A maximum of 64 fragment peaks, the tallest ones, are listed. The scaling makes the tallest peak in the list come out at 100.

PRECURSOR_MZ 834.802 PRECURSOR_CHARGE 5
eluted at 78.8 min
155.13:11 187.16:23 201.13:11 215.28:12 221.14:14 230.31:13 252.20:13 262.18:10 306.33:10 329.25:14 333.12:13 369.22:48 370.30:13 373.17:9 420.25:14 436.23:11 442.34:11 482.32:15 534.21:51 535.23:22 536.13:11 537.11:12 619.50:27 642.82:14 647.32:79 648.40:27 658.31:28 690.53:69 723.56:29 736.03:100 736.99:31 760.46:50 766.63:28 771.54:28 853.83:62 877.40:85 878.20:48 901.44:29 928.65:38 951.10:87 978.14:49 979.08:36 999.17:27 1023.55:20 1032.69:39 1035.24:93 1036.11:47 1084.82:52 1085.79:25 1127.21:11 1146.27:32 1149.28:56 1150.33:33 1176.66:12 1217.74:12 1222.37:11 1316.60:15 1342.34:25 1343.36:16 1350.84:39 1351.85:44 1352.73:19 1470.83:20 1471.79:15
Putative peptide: NHEEEMKDLRNVSTGDVNVEM(+15.99)NAAPGVDLTQLLNNMR
Confidence: secure
Formula: C170H281N53O63S3
Calculated monoisotopic mass: 4168.9576 Da
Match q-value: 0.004
Observed mass: 4168.974 Da
Annotated peaks: 252.20 b2, 306.33 y2, 420.25 y3, 534.21 y4, 535.23 y4 isotope, 647.32 y5, 648.40 y5 isotope, 690.53 b18+++, 723.56 b19+++, 736.03 y13++, 760.46 y6, 766.63 b20+++, 771.54 y14++, 877.40 b23+++, 928.65 b16++, 978.14 b17++, 1023.55 b28+++, 1035.24 b18++, 1084.82 b19++, 1149.28 b20++, 1217.74 y10, 1222.37 b21++, 1316.60 y11, 1350.84 b24++, 1470.83 y13, 1471.79 y13 isotope

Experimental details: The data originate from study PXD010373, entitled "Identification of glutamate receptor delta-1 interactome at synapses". The sample comes from Mus musculus. The sample: strain: Swiss; material: brain synaptic membrane fraction; time: postnatal day 15; extract: immunoprecipitation, on-bead tryptic digest. The digestion used trypsin. Data were collected with HCD fragmentation on Orbitrap Fusion Lumos. MS2 resolution: low (0.5 m/z tolerance).